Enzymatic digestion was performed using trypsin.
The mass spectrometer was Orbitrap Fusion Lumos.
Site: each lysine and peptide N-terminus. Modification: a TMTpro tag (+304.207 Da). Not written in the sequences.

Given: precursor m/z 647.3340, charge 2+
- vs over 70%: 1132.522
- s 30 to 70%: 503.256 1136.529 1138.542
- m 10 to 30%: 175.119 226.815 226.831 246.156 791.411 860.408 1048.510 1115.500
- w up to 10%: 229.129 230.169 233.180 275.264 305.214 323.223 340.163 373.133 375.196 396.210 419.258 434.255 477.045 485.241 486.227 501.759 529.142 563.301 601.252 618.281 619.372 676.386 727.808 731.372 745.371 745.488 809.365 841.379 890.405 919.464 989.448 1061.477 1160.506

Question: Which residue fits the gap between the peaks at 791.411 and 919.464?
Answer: The difference is 128.053, which corresponds to glutamine (Q), residue mass 128.059.

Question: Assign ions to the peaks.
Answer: 175.119 [y1 +R], 246.156 [y2 +A], 375.196 [y3 +E], 503.256 [y4 +Q], 618.281 [y5 +D], 731.372 [y6 +L], 860.408 [y7 +E], 434.255 [b1 +E], 563.301 [b2 +E], 676.386 [b3 +L], 791.411 [b4 +D], 919.464 [b5 +Q], 1048.510 [b6 +E], 229.129 [y2-17], 485.241 [y4-18], 486.227 [y4-17], 601.252 [y5-17], 373.133 [internal DQE], 305.214 [tag ion]

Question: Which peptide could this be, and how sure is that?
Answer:
#1 EELDQEAR (99%)